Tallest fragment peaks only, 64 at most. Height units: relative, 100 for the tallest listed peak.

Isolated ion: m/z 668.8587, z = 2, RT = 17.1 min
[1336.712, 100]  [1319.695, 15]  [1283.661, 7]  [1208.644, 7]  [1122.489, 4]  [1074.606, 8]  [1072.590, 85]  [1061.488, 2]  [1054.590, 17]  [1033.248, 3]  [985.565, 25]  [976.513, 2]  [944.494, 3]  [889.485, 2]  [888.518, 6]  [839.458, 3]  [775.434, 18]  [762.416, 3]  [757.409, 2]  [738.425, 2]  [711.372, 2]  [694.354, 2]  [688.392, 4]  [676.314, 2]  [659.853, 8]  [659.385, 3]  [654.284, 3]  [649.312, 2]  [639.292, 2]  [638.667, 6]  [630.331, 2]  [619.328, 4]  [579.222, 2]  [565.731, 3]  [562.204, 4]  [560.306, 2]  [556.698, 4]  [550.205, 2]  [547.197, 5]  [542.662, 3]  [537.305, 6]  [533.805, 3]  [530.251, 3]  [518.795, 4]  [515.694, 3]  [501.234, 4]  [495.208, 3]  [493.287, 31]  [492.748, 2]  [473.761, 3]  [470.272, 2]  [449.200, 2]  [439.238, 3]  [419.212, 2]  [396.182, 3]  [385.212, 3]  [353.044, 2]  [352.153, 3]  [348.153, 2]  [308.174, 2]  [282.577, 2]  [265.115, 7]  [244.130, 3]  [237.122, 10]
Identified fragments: 688.39 -> y6+ | 775.43 -> y7+ | 888.52 -> y8+ | 985.57 -> y9+ | 493.29 -> y9++ | 1072.59 -> y10+ | 265.12 -> b2+ | 352.15 -> b3+ | 449.20 -> b4+ | 649.31 -> b6+ | 757.41 -> y7-H2O+ | 1054.59 -> y10-H2O+ | 237.12 -> a2+ | 659.85 -> prec-H2O++ | 1336.71 -> prec+ | 348.15 -> internal YSP
ID: TYSPISGQEVKK
How sure: fairly high
Other possibilities: none in contention
Chemical formula: C59H97N15O20
Calculated monoisotopic mass: 1335.7034 Da
Precursor mass error: -0.4 ppm
Taxon: Flavobacterium johnsoniae
Measured neutral mass: 1335.703 Da

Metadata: The material is from Flavobacterium johnsoniae. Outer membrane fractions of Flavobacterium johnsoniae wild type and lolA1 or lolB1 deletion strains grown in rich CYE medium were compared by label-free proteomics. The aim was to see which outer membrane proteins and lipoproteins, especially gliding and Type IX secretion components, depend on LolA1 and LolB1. Enzyme: trypsin. Recorded on timsTOF Pro.